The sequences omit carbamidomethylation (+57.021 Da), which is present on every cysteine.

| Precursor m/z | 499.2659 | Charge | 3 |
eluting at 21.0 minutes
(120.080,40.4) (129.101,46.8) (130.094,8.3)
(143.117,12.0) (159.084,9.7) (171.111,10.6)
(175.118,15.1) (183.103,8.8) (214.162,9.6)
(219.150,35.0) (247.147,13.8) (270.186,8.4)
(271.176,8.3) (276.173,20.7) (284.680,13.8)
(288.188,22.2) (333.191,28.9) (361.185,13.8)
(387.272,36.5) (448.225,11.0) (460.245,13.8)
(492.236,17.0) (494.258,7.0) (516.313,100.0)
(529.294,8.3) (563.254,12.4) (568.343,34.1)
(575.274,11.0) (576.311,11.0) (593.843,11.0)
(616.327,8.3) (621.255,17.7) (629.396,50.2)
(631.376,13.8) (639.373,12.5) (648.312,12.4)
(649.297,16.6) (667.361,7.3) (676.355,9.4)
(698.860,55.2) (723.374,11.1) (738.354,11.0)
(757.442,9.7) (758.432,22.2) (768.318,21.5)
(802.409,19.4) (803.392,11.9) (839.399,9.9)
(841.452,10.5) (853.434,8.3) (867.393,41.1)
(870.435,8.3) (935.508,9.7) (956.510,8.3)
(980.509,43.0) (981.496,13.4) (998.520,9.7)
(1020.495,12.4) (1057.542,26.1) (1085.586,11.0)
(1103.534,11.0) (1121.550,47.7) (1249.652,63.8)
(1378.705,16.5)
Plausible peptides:
  VFKTDM[+15.9949]ELEVLR - very strong
Formula: C66H110N16O21S | Share of listed intensity explained: 49% | Organism: Homo sapiens | Residues whose order the peaks leave open: D5-M6, V10-L11
What each peak is:
imm F 120.080
y1 175.118
a2 219.150
b2 247.147
y2-17 271.176
y3 387.272
y4 516.313
y10-18^2 616.327
y5 629.396
y11^2 698.860
b6 738.354
y6 758.432
b7-64 803.392
a7 839.399
b7 867.393
y8-64 956.510
y8 1020.495
y9-18 1103.534
y9 1121.550
y10 1249.652
y11-18 1378.705

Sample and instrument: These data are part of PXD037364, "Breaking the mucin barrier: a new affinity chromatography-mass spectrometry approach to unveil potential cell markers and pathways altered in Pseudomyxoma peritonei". The study's record names Homo sapiens and Trypanosoma cruzi cruzi. The proteins had been digested by trypsin. These spectra were measured on TripleTOF 6600.